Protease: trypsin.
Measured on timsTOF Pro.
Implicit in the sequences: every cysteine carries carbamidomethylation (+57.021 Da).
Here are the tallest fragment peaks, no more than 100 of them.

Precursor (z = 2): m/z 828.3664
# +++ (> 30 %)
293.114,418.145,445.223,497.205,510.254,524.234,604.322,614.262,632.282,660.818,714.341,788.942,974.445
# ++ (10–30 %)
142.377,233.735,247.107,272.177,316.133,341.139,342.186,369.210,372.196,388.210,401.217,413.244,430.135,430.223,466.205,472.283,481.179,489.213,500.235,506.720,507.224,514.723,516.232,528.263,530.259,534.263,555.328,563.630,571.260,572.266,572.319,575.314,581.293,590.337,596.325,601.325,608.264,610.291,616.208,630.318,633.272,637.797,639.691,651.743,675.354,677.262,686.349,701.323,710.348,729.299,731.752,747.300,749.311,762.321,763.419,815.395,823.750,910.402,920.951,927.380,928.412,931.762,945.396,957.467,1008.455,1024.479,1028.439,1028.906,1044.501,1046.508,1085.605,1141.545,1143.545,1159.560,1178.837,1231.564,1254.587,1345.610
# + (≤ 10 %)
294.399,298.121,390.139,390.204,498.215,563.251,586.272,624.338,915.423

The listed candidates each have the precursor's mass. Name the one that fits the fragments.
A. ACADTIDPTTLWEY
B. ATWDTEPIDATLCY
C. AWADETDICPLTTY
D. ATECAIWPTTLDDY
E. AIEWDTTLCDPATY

A: ACADTIDPTTLWEY.

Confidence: very high, 99%
Peaks accounted for:
293.11 → y2-H2O
413.24 → PTTL internal
418.15 → b4
497.21 → y3
610.29 → y4
614.26 → b6-H2O
632.28 → b6
729.30 → b7-H2O
747.30 → b7
927.38 → b9-H2O
945.40 → b9
1024.48 → y8
1028.44 → b10-H2O
1141.55 → b11-H2O
1345.61 → b12